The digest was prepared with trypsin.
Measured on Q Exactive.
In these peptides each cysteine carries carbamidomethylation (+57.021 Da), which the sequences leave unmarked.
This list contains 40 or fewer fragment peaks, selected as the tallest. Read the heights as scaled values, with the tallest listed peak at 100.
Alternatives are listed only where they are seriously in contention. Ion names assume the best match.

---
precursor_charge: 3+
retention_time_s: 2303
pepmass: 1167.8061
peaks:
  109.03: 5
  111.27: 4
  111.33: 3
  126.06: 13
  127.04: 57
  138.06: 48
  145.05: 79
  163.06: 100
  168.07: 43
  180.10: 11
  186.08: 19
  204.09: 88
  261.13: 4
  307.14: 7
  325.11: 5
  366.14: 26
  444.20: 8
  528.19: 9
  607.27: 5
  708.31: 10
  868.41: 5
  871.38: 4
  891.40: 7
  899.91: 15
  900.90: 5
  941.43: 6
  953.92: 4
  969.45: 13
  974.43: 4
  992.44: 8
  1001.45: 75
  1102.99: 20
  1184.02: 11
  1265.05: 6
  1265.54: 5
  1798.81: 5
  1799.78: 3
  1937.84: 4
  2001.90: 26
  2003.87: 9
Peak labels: 307.14 y2, 444.20 y3, 607.27 y4, 708.31 y5, 261.13 b2, 138.06 HexNAc fragment, 168.07 HexNAc-2H2O, 186.08 HexNAc-H2O, 204.09 HexNAc, 366.14 HexHexNAc, 528.19 Hex2HexNAc, 899.91 Y0^2+, 1001.45 Y1^2+, 1102.99 Y2^2+, 1184.02 Y3^2+, 1798.81 Y0, 2001.90 Y1
Candidate peptides:
- LM(ox)STEASQN(HexNAc2Hex8)ITYHCK 90%
Elemental formula: C138H225N23O77S2 | Error: +3.6 ppm